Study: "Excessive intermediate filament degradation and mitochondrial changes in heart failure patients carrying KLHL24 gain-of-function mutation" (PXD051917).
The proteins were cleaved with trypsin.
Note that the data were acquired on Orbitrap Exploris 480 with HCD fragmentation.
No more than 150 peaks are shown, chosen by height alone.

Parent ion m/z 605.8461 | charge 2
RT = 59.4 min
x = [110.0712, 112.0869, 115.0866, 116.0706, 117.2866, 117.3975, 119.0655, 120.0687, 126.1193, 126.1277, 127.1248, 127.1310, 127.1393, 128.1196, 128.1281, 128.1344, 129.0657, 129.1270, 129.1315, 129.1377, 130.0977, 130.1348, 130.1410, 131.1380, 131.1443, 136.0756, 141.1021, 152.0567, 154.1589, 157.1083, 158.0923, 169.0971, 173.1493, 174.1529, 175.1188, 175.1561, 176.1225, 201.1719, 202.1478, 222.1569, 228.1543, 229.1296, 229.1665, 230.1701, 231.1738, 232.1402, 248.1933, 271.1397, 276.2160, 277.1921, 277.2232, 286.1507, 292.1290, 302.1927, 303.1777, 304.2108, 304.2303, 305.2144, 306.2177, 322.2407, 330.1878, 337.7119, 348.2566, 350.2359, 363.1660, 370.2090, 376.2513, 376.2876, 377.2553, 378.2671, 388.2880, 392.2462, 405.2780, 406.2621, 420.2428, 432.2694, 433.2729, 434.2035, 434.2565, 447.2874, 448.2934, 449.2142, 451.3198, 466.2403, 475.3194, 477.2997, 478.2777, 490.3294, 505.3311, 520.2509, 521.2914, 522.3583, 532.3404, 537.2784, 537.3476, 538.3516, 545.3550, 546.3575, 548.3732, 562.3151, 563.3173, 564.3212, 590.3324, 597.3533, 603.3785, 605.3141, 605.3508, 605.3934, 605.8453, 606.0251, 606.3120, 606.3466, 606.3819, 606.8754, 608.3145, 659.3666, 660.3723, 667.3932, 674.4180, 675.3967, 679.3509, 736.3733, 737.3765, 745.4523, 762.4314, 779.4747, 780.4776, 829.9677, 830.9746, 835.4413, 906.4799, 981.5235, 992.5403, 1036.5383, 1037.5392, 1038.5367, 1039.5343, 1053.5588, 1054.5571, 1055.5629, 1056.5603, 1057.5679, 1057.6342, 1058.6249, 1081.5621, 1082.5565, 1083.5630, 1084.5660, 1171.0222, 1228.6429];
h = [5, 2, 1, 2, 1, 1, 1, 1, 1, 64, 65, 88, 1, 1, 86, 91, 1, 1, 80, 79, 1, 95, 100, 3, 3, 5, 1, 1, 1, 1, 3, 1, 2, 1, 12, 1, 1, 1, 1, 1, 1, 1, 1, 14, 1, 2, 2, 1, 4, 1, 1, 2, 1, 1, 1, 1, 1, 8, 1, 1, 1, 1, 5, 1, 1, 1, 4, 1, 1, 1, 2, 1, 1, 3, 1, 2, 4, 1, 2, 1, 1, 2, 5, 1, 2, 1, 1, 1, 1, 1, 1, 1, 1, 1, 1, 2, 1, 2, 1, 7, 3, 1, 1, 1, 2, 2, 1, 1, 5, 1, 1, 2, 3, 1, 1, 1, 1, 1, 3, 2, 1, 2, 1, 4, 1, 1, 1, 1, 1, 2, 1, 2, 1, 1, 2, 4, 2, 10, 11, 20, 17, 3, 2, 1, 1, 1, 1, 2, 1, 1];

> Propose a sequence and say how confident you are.
(tmtpro)-AVGAAAYGAR 99%

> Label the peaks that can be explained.
112.09 -> R-NH3 immonium; 126.12 -> reporter ion; 126.13 -> reporter ion; 127.12 -> reporter ion; 127.13 -> reporter ion; 127.14 -> reporter ion; 128.13 -> reporter ion; 128.13 -> reporter ion; 129.13 -> reporter ion; 129.13 -> reporter ion; 129.14 -> reporter ion; 130.13 -> reporter ion; 130.14 -> reporter ion; 131.14 -> reporter ion; 131.14 -> reporter ion; 136.08 -> Y immonium; 157.11 -> y1-H2O; 158.09 -> y1-NH3; 175.12 -> y1; 176.12 -> y1 isotope; 229.13 -> y2-NH3; 271.14 -> GAAA internal; 286.15 -> y3-NH3; 292.13 -> AYG internal; 303.18 -> y3; 305.21 -> intact tag; 306.22 -> intact tag isotope; 348.26 -> a1; 363.17 -> AAYG internal; 376.25 -> b1; 377.26 -> b1 isotope; 449.21 -> y4-NH3; 466.24 -> y4; 475.32 -> b2; 520.25 -> y5-NH3; 532.34 -> b3; 537.28 -> y5; 603.38 -> b4; 605.85 -> precursor 2+; 606.35 -> precursor 2+ isotope; 608.31 -> y6; 674.42 -> b5; 679.35 -> y7; 736.37 -> y8; 737.38 -> y8 isotope; 745.45 -> b6; 835.44 -> y9